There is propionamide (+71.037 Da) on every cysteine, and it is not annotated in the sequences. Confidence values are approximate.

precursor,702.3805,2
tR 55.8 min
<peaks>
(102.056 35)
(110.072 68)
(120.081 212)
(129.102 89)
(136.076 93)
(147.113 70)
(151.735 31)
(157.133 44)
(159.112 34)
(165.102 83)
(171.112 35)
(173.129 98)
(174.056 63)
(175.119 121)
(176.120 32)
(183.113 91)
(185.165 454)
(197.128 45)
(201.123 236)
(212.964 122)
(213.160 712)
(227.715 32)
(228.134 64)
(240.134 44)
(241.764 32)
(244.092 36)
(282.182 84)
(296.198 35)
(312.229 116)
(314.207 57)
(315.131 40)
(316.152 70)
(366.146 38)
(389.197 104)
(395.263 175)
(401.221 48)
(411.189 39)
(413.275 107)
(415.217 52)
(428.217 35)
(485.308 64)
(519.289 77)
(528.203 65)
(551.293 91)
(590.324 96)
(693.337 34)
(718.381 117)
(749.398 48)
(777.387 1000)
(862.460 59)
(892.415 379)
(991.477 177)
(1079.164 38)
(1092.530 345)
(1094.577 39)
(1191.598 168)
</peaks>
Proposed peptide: VLVTVDPEFQTR, confident, 99%
Precursor error: +0.6 ppm | Backbone bonds with an ion: 7 of 11 | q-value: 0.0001 | From protein: Pyruvate kinase (PKLR, A0AAA9SCU3) | Residues: 183-194 | Organism: Bos taurus | Precursor neutral mass: 1402.746 Da | Stretches of unproven order: V1-L2, P7-E8, F9-T11
Peak identities: y1 = 175.119, y4 = 551.293, y6 = 777.387, y6++ = 389.197, y7 = 892.415, y8 = 991.477, y9 = 1092.530, y10 = 1191.598, b2 = 213.160, b3 = 312.229, b4 = 413.275, b4-H2O = 395.263, a2 = 185.165, int VT-CO = 173.129, int VT-H2O = 183.113, int VT = 201.123, int LVT-H2O = 296.198, int LVT = 314.207, int TVD = 316.152, int VTVD = 415.217, Imm-E = 102.056, Imm-F = 120.081, y1 isotope = 176.120

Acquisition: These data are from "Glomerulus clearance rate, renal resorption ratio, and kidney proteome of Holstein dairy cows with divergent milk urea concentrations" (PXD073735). Sample origin: Bos taurus. Conditions of this sample: strain: German Holstein; material: kidney cortex and medulla; medium: total mixed ration, 15% crude protein. The protease here was trypsin. Instrument = Q Exactive HF.